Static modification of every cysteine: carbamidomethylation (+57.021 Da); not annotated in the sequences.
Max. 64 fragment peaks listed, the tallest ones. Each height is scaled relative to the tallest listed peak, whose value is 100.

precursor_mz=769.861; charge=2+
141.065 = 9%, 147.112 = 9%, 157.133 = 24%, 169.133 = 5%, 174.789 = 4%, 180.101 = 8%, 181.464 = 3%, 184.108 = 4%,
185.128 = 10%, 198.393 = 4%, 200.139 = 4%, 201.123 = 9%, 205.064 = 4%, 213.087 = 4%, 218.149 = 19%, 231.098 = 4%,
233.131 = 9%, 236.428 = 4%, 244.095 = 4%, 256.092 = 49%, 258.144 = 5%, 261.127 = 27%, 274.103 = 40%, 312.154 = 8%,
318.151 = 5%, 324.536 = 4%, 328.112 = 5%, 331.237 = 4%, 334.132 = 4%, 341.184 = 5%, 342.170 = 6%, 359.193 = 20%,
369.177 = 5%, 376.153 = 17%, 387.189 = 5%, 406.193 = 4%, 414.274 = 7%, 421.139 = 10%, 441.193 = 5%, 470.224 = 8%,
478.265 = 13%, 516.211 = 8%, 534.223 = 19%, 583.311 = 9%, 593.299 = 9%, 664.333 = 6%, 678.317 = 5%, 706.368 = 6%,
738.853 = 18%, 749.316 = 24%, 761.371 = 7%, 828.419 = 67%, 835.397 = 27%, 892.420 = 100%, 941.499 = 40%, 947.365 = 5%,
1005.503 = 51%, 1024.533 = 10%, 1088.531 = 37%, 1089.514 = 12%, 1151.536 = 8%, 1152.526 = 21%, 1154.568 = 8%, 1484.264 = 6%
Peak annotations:
| m/z | ion |
|---|---|
| 892.42 | y9 |
| 828.42 | y9-CH4SO |
| 1005.50 | y10 |
| 256.09 | b3-H2O |
| 274.10 | b3 |
| 941.50 | y10-CH4SO |
| 261.13 | int(IM[Oxidation]) |
| 835.40 | y8 |
| 157.13 | int(LA-CO) |
| 1152.53 | y11 |
| 359.19 | a4 |
| 534.22 | b5 |
| 218.15 | y2 |
| 376.15 | int(DIM[Oxidation]) |
| 478.27 | y4 |
| 185.13 | int(LA) |
| 233.13 | int(IM[Oxidation]-CO) |
| 147.11 | y1 |
| 141.07 | b2-H2O |
| 583.31 | b6-CH4SO |
| 201.12 | y2-NH3 |
| 593.30 | y5 |
| 470.22 | b5-CH4SO |
| 516.21 | b5-H2O |
| 414.27 | y4-CH4SO |
| 664.33 | y6 |
| 387.19 | b4 |
| 369.18 | b4-H2O |
| 331.24 | y3 |
| 200.14 | y2-H2O |
Sequences that fit:
1) GTDIM[Oxidation]LGGNADM[Oxidation]LAK: 99%
Matched intensity: 72% | Bonds covered: 11 of 14 | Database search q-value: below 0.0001 | Protein: Protein translocase subunit SecA (secA, Q6MR29)

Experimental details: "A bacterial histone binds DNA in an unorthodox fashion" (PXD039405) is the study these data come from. Conditions of this sample: organism: Bdellovibrio bacteriovorus; material: cells; extract: whole cell extract; method: Q Exactive, HCD, 120 min gradient. For digestion, trypsin was used. Fragmented using HCD.